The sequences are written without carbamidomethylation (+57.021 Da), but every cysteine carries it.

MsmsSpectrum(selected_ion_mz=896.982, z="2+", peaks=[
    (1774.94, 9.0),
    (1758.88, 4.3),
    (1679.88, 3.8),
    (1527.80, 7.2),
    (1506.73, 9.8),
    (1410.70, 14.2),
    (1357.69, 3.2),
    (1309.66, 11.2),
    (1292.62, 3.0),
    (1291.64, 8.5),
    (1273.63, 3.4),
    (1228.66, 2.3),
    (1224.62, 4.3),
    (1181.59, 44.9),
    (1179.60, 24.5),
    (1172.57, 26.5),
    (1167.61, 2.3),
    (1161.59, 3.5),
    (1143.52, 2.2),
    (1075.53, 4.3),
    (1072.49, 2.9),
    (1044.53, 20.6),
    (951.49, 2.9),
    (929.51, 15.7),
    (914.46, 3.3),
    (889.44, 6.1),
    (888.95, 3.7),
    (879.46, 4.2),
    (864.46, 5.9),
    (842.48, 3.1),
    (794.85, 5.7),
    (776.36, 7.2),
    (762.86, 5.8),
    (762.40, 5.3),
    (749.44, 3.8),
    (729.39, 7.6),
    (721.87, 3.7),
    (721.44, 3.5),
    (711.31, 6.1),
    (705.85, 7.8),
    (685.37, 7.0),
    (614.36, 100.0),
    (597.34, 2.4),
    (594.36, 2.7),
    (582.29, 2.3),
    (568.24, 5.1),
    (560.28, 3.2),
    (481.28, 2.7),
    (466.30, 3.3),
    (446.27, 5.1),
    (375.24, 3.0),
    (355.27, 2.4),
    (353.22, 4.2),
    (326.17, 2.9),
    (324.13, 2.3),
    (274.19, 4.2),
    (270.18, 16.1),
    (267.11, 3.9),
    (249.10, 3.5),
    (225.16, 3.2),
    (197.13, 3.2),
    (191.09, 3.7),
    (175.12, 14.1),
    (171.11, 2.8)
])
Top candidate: LGVLTQHDSLDPAATVR (0.99)
PTMs: none | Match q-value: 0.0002 | Protein's organism: Streptomyces rimosus | Precursor neutral mass: 1791.949 Da | Order taken from the database: P12-A13
Marked peaks: y6 (614.36) | y11 (1181.59) | b11 (1179.60) | y10 (1044.53) | b3 (270.18) | y9 (929.51) | y13 (1410.70) | y1 (175.12) | y12 (1309.66) | y12-H2O (1291.64) | y13^2+ (705.85) | y7 (729.39) | b8 (864.46) | y14^2+ (762.40) | y4 (446.27) | y2 (274.19) | b7 (749.44) | y16 (1679.88) | a7 (721.44) | b11-H2O (1161.59) | b5-H2O (466.30) | y8 (842.48) | y12-NH3 (1292.62) | y3 (375.24) | int(LDP) (326.17) | b9 (951.49) | b2 (171.11) | b6-H2O (594.36) | y6-NH3 (597.34)

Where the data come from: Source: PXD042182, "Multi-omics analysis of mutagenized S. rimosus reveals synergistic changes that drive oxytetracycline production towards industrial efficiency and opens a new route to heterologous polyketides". The sample analysed here came from Streptomyces rimosus subsp. rimosus. Peptides were generated by digestion with trypsin. Spectra were acquired on Q Exactive HF. These are deconvoluted peaks, so an ion of higher charge, the precursor included, can appear at its 1+ m/z.